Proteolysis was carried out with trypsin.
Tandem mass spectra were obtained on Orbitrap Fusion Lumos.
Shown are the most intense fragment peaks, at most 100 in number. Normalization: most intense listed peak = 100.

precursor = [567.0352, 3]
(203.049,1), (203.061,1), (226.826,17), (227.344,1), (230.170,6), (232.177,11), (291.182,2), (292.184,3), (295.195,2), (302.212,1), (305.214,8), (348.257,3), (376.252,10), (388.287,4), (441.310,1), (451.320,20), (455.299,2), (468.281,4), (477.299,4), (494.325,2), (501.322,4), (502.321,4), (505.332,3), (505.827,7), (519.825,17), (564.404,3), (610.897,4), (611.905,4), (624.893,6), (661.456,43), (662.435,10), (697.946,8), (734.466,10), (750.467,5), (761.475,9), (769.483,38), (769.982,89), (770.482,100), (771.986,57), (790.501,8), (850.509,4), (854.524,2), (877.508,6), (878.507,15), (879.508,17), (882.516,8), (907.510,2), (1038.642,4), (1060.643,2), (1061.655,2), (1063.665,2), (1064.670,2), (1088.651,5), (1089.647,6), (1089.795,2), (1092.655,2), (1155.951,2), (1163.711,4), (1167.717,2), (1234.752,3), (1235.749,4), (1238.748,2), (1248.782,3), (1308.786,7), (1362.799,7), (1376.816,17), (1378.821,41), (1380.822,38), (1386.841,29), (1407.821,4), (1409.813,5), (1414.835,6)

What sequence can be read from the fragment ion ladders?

Neutral mass 1698.084 Da (precursor m/z 567.0352, 3+).

From a start of water plus a proton (19.018), the y ions read from the C-terminal end:
y1 451.320: +432.302 = K(+304.21)
y2 564.404: +113.084 = L/I
y3 661.456: +97.052 = P
y4 790.501: +129.045 = E
Interval from the last y ion to the full peptide (MH+): 908.59 = an unassigned stretch

b ions in order from the N-terminus, measured from a proton (1.007):
b1 376.252: +375.245 = A with the terminal +304.21
b2 477.299: +101.047 = T
b4 1038.642: +561.343 = a gap that may be E + K(+304.21) (this step gives no order)
b6 1248.782: +210.140 = a gap that may be L/I + P (this step gives no order)
Subtracting water and the last b ion from MH+: 432.30 = K(+304.21)

The complement of y 790.501 lies 432.30 from b 477.299: K(+304.21)

The matched peptide reads [+304.2071]-ATK[+304.2071]EPIK[+304.2071] and has a calculated mass of 1698.086 Da. Telling L from I takes more than these masses.

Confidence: very high, 99%
Ions assigned: 305.214 intact tag, 348.257 a1+, 376.252 b1+, 451.320 y1+, 455.299 b3++, 477.299 b2+, 519.825 b4++, 564.404 y2+, 611.905 y5++, 624.893 b6++, 661.456 y3+, 662.435 y6++, 790.501 y4+, 1038.642 b4+, 1248.782 b6+